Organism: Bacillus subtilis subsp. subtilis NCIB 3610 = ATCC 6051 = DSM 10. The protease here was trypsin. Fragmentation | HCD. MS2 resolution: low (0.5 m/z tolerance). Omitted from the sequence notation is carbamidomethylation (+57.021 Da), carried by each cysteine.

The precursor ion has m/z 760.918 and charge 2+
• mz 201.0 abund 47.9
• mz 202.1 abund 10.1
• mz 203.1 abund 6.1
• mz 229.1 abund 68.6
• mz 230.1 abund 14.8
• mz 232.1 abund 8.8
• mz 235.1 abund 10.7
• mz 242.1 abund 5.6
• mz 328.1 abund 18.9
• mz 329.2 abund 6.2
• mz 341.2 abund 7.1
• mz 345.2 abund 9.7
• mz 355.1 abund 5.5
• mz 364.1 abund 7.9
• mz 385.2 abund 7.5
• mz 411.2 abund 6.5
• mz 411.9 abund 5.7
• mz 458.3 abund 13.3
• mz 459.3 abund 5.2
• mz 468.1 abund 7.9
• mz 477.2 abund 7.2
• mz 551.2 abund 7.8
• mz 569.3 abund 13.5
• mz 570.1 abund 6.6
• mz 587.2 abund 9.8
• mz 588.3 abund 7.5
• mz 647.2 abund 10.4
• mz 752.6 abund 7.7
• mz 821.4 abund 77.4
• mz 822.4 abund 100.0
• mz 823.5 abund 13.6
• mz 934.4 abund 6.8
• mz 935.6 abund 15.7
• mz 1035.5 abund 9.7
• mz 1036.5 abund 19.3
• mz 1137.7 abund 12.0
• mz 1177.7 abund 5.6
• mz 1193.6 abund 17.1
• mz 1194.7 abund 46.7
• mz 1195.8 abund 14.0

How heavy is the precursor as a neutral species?
Neutral mass: 1519.821 Da; formula: (m/z − 1.00728) × 2.

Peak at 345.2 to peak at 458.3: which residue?
The separation is 113.1, consistent with leucine or isoleucine (L/I) at residue mass 113.1.

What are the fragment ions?
232.1: y2 +GR, 345.2: y3 +I, 458.3: y4 +I, 821.4: y7 +PHE, 411.2: y7^2+, 1035.5: y9 +TI, 1193.6: y11 +GT, 647.2: y12^2+ +V, 229.1: b2 +PM, 328.1: b3 +V, 385.2: b4 +G, 587.2: b6 +TT, 934.4: b9 +IPH, 201.0: a2, 569.3: b6-H2O or y5-H2O, 459.3: y4 13C

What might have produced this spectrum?
PMVGTTIPHEIIGR (99%)

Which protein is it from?
Small ribosomal subunit protein uS5 (rpsE, P21467), residues 75 to 88.

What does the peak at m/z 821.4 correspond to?
The ion observed at m/z 821.4 is y7. It represents the last 7 residues (PHEIIGR), charge 1+.

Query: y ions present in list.
y2, y3, y4, y7, y9, y11 and y12.